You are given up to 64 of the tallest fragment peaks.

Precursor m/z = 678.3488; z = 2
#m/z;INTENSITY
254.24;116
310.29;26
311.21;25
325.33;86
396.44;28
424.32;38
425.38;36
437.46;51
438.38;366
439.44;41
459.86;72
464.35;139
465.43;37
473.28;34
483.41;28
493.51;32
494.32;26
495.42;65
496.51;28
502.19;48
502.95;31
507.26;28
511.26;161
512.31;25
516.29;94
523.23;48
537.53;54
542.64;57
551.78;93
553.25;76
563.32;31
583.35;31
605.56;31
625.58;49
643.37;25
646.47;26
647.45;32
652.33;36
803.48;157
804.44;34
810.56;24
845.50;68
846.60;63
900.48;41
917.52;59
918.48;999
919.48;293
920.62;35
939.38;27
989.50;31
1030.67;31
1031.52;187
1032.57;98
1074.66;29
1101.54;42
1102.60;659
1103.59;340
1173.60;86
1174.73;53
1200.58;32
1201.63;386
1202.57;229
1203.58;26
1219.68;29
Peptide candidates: {"SR[Label:13C(6)15N(4)]QEYEDIAVK[Label:13C(6)15N(2)]": 0.99}
Chemical formula: C45[13C]12H92N10[15N]6O21; Mass error: -1.3 ppm; Intensity explained: 72%; Cleavages seen: 6 of 10; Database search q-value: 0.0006; Organism: Mus musculus; Neutral mass: 1354.683 Da; Order not fixed by the main ion series: S1-R2, Q3-E4, Y5-E6, A9-V10
Assignments: 254.24: b2 or y2, 325.33: y3, 438.38: y4, 439.44: y4 isotope, 511.26: b4, 512.31: b4 isotope, 516.29: b8²⁺, 551.78: y9²⁺ or b9²⁺, 803.48: b6, 804.44: b6 isotope, 845.50: y7, 900.48: b7-H2O, 918.48: b7, 919.48: b7 isotope, 1031.52: b8, 1032.57: b8 isotope, 1102.60: y9, 1103.59: y9 isotope, 1173.60: a10, 1201.63: b10, 1202.57: b10 isotope

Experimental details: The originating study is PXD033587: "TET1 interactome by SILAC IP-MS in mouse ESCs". The analysed material came from Mus musculus. Recorded for this sample: material: embryonic stem cells; silac mix: empty vector IP (light) vs Tet1 FLAG IP (heavy). Enzyme used for proteolysis: trypsin. Run on LTQ Orbitrap Velos, fragmented with CID. MS2 resolution: low (0.5 m/z tolerance).